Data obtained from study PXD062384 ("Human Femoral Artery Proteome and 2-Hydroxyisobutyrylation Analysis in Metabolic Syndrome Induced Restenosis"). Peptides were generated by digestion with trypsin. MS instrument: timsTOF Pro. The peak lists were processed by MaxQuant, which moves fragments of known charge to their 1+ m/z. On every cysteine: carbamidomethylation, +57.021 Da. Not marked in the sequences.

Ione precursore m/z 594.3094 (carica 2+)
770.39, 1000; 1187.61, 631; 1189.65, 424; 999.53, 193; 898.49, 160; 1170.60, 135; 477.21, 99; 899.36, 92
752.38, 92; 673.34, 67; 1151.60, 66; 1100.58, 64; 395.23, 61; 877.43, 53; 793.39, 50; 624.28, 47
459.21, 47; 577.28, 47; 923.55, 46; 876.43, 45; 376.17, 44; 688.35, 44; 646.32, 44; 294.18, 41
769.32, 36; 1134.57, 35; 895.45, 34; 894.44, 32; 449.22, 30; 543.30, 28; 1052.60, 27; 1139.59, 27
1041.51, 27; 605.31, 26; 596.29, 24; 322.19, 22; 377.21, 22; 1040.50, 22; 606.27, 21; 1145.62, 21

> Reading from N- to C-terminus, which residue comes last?
The residue is lysine (K).

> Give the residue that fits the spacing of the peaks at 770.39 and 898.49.
The gap comes to 128.10. The residue that fits is lysine (K), residue mass 128.09.

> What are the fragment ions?
294.18 [y(2) +FK], 395.23 [y(3) +T], 673.34 [y(5) +MF], 770.39 [y(6) +P], 898.49 [y(7) +K], 999.53 [y(8) +T], 1100.58 [y(9) +T], 646.32 [b(6)], 793.39 [b(7) +F], 894.44 [b(8) +T], 1041.51 [b(9) +F], 752.38 [y(6)-H2O], 876.43 [b(8)-H2O], 1187.61 [p], 376.17 [internal-PMF], 477.21 [internal-PMFT], 624.28 [internal-PMFTF], 895.45 [b(8) isotope]

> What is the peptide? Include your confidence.
STTKPMFTFK
Confidence in the match: 0.99

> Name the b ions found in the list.
b6, b7, b8 and b9.

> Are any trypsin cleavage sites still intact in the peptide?
None.